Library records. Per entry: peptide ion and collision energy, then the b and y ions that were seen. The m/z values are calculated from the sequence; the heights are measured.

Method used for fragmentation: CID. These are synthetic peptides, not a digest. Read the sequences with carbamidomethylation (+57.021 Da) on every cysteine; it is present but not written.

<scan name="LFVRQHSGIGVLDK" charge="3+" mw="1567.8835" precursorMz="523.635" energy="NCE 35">
<mass_to_charge>258.668 261.160 262.140 322.703 360.228 375.224 391.227 394.729 434.743 463.259 474.292 516.329 527.288 531.314 548.307 597.841 605.339 644.398 654.383 701.419 711.896 728.407 781.447 788.451 868.479 925.510 1038.584</mass_to_charge>
<h>1.0 14.0 12.0 2.0 1.0 9.0 40.0 3.0 57.0 21.0 5.0 3.0 1.0 27.0 31.0 24.0 21.0 20.0 100.0 44.0 61.0 30.0 14.0 45.0 2.0 3.0 1.0</h>
<ion>"b4^2" "b2" "y2" "y6^2" "b3" "y3" "b6^2" "y8^2" "b7^2" "y9^2" "y4" "b4" "y10^2" "y5" "b10^2" "b11^2" "y11^2" "y6" "b12^2" "y7" "b13^2" "y13^2" "b6" "y8" "b7" "y9" "b9"</ion>
</scan>

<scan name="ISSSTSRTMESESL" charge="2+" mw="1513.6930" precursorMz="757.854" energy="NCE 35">
<mass_to_charge>219.134 348.177 435.209 476.235 476.724 520.240 540.753 564.251 570.764 584.269 614.280 648.790 657.796 692.306 695.292 701.312 719.368 796.339 820.416 951.456 952.440 1039.472 1080.499 1140.520 1167.531 1227.552 1296.574 1314.584 1383.606 1401.616</mass_to_charge>
<h>9.0 3.0 17.0 2.0 1.0 3.0 4.0 12.0 1.0 7.0 2.0 70.0 12.0 100.0 13.0 12.0 22.0 10.0 11.0 34.0 20.0 10.0 72.0 6.0 19.0 2.0 28.0 11.0 2.0 1.0</h>
<ion>"y2" "y3" "y4" "b5" "y8^2" "y9^2" "b10^2" "y5" "y10^2" "b11^2" "y11^2" "b12^2" "y12^2" "b13^2" "y6" "y13^2" "b7" "y7" "b8" "b9" "y8" "y9" "b10" "y10" "b11" "y11" "b12" "y12" "b13" "y13"</ion>
</scan>

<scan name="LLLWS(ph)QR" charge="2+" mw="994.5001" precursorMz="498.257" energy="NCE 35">
<mass_to_charge>175.119 227.175 303.178 328.631 340.259 385.173 441.715 470.176 526.339 656.255 769.339 821.396 882.423</mass_to_charge>
<h>4.0 59.0 5.0 1.0 21.0 46.0 11.0 47.0 9.0 41.0 100.0 3.0 4.0</h>
<ion>"y1" "b2" "y2" "y4^2" "b3" "y5^2" "y6^2" "y3" "b4" "y4" "y5" "b6" "y6"</ion>
</scan>

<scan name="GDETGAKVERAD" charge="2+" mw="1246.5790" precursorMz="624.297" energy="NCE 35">
<mass_to_charge>302.098 359.198 361.183 379.688 394.717 403.146 423.227 460.167 473.751 490.226 522.259 531.205 538.273 557.778 589.294 595.786 659.299 717.389 758.368 788.426 845.448 887.411 946.495</mass_to_charge>
<h>2.0 2.0 12.0 1.0 3.0 4.0 11.0 2.0 66.0 27.0 26.0 10.0 100.0 18.0 51.0 6.0 3.0 33.0 11.0 75.0 36.0 6.0 9.0</h>
<ion>"b3" "y6^2" "y3" "b8^2" "y7^2" "b4" "y8^2" "b5" "y9^2" "y4" "b10^2" "b6" "y10^2" "b11^2" "y5" "y11^2" "b7" "y6" "b8" "y7" "y8" "b9" "y9"</ion>
</scan>